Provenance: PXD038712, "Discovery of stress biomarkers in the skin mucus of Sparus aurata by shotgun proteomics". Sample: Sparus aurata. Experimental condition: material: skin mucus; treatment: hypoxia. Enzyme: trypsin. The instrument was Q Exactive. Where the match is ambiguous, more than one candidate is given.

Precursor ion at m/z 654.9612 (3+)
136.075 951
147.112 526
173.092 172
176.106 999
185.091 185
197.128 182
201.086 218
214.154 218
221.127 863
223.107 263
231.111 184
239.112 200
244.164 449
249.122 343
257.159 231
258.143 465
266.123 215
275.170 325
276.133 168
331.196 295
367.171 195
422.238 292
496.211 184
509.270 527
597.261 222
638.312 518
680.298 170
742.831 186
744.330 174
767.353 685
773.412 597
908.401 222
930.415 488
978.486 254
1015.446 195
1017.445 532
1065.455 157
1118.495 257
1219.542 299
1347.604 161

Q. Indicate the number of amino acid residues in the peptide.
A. It contains 16 residues.

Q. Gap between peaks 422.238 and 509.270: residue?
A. Delta = 87.032; match: serine (S) (residue mass 87.032).

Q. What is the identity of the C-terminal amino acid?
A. Lysine (K).

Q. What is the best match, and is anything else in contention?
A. {"FTETHQTTSYEESFQK": "confident, 99%"}

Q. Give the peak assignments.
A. 136.08 is Imm-Y | 147.11 is y_1 | 221.13 is a_2 | 231.11 is b_2-H2O | 239.11 is int(TH) | 249.12 is b_2 | 257.16 is y_2-H2O | 258.14 is y_2-NH3 | 266.12 is int(HQ) | 275.17 is y_2 | 276.13 is int(FQ) | 367.17 is int(THQ) | 422.24 is y_3 | 496.21 is int(ETHQ) | 509.27 is y_4 | 638.31 is y_5 | 742.83 is y_12 2+ | 744.33 is b_6 | 767.35 is y_6 | 908.40 is y_15 2+ | 930.42 is y_7 | 1015.45 is b_9-H2O | 1017.45 is y_8 | 1118.50 is y_9 | 1219.54 is y_10 | 1347.60 is y_11